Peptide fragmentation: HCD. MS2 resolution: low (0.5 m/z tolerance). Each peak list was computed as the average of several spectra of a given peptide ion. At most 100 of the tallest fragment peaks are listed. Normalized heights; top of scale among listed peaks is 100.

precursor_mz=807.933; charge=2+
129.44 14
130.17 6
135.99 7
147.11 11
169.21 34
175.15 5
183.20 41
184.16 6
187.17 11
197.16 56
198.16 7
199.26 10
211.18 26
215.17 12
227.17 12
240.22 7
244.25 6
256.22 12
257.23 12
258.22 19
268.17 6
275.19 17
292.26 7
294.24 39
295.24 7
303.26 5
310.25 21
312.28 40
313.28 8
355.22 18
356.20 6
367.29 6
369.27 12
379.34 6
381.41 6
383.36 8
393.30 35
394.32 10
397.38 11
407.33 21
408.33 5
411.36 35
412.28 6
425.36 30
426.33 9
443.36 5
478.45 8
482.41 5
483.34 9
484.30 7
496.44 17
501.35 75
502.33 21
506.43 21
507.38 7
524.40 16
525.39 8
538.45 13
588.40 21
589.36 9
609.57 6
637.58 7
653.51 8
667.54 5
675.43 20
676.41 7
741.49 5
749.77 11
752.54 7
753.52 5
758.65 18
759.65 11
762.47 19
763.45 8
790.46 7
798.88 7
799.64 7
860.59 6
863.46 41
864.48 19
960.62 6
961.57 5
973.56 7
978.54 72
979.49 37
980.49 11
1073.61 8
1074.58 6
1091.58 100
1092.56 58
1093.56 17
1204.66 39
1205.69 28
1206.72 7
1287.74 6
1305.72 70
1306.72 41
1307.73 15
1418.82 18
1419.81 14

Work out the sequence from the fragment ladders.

Precursor (2+) at m/z 807.933: neutral mass 1613.851 Da.

y series, read from the C-terminus, beginning at water plus a proton (19.018):
y1 147.11: +128.09 = K/Q
y2 275.19: +128.08 = K/Q
y4 501.35: +226.16 = a gap (could be E + P, or L/I + L/I, in either order)
y5 588.40: +87.05 = S
y6 675.43: +87.03 = S
y7 762.47: +87.04 = S
y8 863.46: +100.99 = T
y9 978.54: +115.08 = D
y10 1091.58: +113.04 = L/I
y11 1204.66: +113.08 = L/I
y12 1305.72: +101.06 = T
y13 1418.82: +113.10 = L/I
Going from the last y ion to the whole peptide (MH+): 196.04 = a gap (could be P + V, in either order)

The b series goes from the N-terminus, and its starting value is a proton (1.007):
b2 197.16: +196.15 = a gap (could be P + V, in either order)
b3 310.25: +113.09 = L/I
b4 411.36: +101.11 = T
b5 524.40: +113.04 = L/I
b6 637.58: +113.18 = L/I
b7 752.54: +114.96 = D

From these steps alone: (196.15 Da)LTLLDTSSS(226.16 Da)(K/Q)(K/Q). Read L as L or I.

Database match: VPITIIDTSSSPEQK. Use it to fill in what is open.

The gap of 196.15 is VP, calculated 196.121.
The gap of 226.16 is PE, calculated 226.095.
Its calculated mass is 1613.851 Da, and the precursor gives 1613.851.

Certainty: 0.99
Annotation:
mz,ion
130.17,y1-NH3
147.11,y1
169.21,a2
197.16,b2
257.23,y2-H2O
258.22,y2-NH3
275.19,y2
292.26,b3-H2O
310.25,b3
383.36,a4
393.30,b4-H2O
394.32,b4-H2O M+1
411.36,b4
412.28,b4 M+1
483.34,y4-H2O
496.44,a5
501.35,y4
502.33,y4 M+1
506.43,b5-H2O
524.40,b5
525.39,b5 M+1
588.40,y5
589.36,y5 M+1
609.57,a6
637.58,b6
653.51,y12 2+
675.43,y6
676.41,y6 M+1
752.54,b7
758.65,y14 2+
762.47,y7
763.45,y7 M+1
863.46,y8
864.48,y8 M+1
960.62,y9-H2O
978.54,y9
979.49,y9 M+1
1073.61,y10-H2O
1091.58,y10
1092.56,y10 M+1
1204.66,y11
1205.69,y11 M+1
1287.74,y12-H2O
1305.72,y12
1306.72,y12 M+1
1418.82,y13
1419.81,y13 M+1